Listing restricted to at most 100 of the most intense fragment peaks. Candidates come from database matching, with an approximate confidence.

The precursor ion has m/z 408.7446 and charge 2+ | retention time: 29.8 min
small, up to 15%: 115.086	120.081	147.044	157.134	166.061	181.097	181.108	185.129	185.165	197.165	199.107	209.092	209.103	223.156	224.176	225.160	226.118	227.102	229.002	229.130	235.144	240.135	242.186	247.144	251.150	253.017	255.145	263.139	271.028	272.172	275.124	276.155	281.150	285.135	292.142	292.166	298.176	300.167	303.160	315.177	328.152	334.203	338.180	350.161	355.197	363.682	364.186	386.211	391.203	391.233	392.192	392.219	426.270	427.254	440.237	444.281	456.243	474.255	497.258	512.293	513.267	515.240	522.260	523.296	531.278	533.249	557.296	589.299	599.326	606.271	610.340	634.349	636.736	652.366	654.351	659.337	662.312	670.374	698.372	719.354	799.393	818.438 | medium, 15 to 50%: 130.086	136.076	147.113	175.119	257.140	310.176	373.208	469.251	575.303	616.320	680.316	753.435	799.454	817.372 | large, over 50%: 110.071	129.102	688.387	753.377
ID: KLTTPEK
Probability correct: 99%
PTMs: none | Molecular formula: C36H65N9O12 | Monoisotopic mass: 815.4753 Da | Share of listed intensity explained: 36% | Cleavages seen: 6 of 6 | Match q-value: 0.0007 | Neutral mass: 815.475 Da
What each peak is: {"129.102": "y1-H2O", "130.086": "y1-NH3", "147.113": "y1", "224.176": "b2-H2O", "225.160": "b2-NH3", "242.186": "b2", "276.155": "y2", "328.152": "internal TPE", "355.197": "y3-H2O", "373.208": "y3", "426.270": "b4-H2O", "427.254": "b4-NH3", "444.281": "b4", "456.243": "y4-H2O", "474.255": "y4", "557.296": "y5-H2O", "575.303": "y5", "652.366": "b6-H2O", "670.374": "b6", "688.387": "y6"}

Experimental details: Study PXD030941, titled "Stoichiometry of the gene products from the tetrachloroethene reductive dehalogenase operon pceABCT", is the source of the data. Enzyme used for proteolysis: trypsin. MS instrument: Orbitrap Exploris 480.